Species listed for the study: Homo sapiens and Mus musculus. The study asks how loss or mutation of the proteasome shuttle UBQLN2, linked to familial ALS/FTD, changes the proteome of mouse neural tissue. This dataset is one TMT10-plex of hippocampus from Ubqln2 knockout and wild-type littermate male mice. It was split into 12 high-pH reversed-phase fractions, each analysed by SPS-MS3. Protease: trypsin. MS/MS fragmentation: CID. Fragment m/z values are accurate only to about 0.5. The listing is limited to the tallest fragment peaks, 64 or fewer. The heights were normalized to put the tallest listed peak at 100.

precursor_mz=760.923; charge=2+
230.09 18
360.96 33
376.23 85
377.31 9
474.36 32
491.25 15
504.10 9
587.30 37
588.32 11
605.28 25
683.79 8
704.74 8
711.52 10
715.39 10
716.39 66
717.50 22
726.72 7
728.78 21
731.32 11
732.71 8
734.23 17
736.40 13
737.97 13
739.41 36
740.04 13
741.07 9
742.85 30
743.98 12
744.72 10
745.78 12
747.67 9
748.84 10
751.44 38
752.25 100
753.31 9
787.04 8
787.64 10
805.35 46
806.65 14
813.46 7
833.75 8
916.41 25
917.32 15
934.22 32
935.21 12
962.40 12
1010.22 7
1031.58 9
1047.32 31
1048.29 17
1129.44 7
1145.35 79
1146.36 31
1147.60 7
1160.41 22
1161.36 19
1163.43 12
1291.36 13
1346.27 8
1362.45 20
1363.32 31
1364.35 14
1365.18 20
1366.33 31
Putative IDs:
- [+229.1629]-MLLEAENDK[+229.1629] [0.99]
Mods: a TMT 6/10/11-plex tag on the N-terminus and a TMT 6/10/11-plex tag on K9
Elemental formula: C60[13C]8H115N13[15N]2O21S
Monoisotopic mass: 1519.8322 Da
Bonds covered: 8 of 8
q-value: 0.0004
Stretches of unproven order: none
Peak annotations:
230.09 18 unassigned
360.96 33 b1
376.23 85 y1
377.31 9 y1 M+1
474.36 32 b2
491.25 15 y2
504.10 9 unassigned
587.30 37 b3
588.32 11 b3 M+1
605.28 25 y3
683.79 8 unassigned
704.74 8 unassigned
711.52 10 unassigned
715.39 10 unassigned
716.39 66 b4
717.50 22 b4 M+1
726.72 7 unassigned
728.78 21 unassigned
731.32 11 unassigned
732.71 8 unassigned
734.23 17 y4
736.40 13 unassigned
737.97 13 unassigned
739.41 36 unassigned
740.04 13 unassigned
741.07 9 unassigned
742.85 30 unassigned
743.98 12 unassigned
744.72 10 unassigned
745.78 12 unassigned
747.67 9 unassigned
748.84 10 unassigned
751.44 38 unassigned
752.25 100 p-H2O(2+)
753.31 9 unassigned
787.04 8 unassigned
787.64 10 unassigned
805.35 46 y5
806.65 14 unassigned
813.46 7 unassigned
833.75 8 unassigned
916.41 25 b6
917.32 15 b6 M+1
934.22 32 y6
935.21 12 y6 M+1
962.40 12 unassigned
1010.22 7 unassigned
1031.58 9 unassigned
1047.32 31 y7
1048.29 17 y7 M+1
1129.44 7 unassigned
1145.35 79 b8
1146.36 31 b8 M+1
1147.60 7 unassigned
1160.41 22 y8
1161.36 19 y8 M+1
1163.43 12 unassigned
1291.36 13 unassigned
1346.27 8 unassigned
1362.45 20 unassigned
1363.32 31 unassigned
1364.35 14 unassigned
1365.18 20 unassigned
1366.33 31 unassigned